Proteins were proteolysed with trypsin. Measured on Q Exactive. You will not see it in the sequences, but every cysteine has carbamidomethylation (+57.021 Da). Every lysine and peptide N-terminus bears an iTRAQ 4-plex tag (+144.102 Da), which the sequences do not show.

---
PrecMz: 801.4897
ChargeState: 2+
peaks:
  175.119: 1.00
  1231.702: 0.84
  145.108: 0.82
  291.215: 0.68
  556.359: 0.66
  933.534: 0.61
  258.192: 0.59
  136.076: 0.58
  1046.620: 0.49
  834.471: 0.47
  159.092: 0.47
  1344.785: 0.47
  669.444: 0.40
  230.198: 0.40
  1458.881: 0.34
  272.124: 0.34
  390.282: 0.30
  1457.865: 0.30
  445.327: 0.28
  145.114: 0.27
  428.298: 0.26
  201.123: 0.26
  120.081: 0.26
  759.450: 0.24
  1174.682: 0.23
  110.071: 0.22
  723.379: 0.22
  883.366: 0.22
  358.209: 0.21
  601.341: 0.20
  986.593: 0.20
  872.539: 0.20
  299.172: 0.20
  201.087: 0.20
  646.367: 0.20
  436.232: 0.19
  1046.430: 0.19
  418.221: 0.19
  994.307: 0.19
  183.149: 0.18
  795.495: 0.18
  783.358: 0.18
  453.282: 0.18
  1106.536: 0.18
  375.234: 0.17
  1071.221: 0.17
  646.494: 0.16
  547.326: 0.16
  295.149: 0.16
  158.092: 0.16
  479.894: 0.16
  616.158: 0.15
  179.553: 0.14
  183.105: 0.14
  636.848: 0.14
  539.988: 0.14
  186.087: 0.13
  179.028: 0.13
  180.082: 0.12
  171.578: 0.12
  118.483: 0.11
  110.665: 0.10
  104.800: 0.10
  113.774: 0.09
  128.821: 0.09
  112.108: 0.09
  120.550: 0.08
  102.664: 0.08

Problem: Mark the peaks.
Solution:
| m/z | ion |
|---|---|
| 175.119 | y(1) +R |
| 375.234 | y(3) +SL |
| 547.326 | y(5) +TA |
| 834.471 | y(8) +SSI |
| 933.534 | y(9) +V |
| 1046.620 | y(10) +I |
| 1174.682 | y(11) +Q |
| 1231.702 | y(12) +G |
| 1344.785 | y(13) +I |
| 258.192 | b(1) +L |
| 428.298 | b(3) +IG |
| 556.359 | b(4) +Q |
| 669.444 | b(5) +I |
| 158.092 | y(1)-NH3 |
| 358.209 | y(3)-NH3 |
| 230.198 | a(1) |
| 299.172 | internal IGQ |
| 145.108 | intact tag |

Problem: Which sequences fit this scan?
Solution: LIGQIVSSITASLR [confident]

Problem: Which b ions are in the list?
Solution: b1, b3, b4 and b5.

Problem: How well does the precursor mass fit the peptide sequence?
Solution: Theoretical m/z = 801.4890, thus error = +0.9 ppm.

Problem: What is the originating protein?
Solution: Tubulin alpha-1A chain (Tuba1a, P68369), residues 230 to 243 (shared; other genes: 2).